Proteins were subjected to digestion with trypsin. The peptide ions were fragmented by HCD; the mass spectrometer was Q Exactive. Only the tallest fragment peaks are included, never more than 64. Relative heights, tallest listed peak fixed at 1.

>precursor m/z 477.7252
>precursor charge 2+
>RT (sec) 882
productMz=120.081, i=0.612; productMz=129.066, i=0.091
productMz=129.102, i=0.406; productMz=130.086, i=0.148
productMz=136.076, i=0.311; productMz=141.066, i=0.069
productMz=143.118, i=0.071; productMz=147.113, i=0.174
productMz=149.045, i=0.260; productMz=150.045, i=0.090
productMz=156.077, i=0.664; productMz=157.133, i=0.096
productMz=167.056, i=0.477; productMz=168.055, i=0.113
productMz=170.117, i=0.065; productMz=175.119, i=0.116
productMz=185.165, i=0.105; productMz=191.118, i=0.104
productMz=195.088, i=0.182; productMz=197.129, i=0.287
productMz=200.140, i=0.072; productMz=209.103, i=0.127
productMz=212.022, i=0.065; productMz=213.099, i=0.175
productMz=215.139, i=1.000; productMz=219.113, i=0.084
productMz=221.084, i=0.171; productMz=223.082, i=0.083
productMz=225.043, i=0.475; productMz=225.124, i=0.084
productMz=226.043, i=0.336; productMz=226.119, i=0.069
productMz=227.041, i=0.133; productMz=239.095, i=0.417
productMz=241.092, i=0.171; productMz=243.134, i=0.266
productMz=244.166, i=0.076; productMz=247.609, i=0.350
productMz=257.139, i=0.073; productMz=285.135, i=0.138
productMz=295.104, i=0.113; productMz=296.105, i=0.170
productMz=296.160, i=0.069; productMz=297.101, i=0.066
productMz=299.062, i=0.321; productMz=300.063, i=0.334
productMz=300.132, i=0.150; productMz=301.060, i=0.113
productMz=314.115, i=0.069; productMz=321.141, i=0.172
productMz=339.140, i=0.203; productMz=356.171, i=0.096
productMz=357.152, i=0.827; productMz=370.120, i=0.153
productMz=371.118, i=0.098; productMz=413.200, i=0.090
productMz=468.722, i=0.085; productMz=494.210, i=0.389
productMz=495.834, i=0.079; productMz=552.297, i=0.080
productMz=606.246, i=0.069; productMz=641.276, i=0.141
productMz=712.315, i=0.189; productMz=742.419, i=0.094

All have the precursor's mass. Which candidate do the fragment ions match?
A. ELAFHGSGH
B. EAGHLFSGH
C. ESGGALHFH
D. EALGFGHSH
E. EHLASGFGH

Option: A; peptide: ELAFHGSGH. b and y ion matches: 11 for A, 4 for B, 2 for C, 4 for D and 4 for E.

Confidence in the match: 99%
Peak identities: Imm-F at 120.08, y1 at 156.08, int(AF-CO) at 191.12, y2-H2O at 195.09, y2 at 213.10, a2 at 215.14, int(AF) at 219.11, b2-H2O at 225.12, b2 at 243.13, y5(2+) at 247.61, int(FH-CO) at 257.14, int(FH) at 285.14, b3-H2O at 296.16, y3 at 300.13, y6(2+) at 321.14, y4-H2O at 339.14, int(AFH) at 356.17, y4 at 357.15, y8(2+) at 413.20, precursor-H2O(2+) at 468.72, y5 at 494.21, y6 at 641.28, y7 at 712.32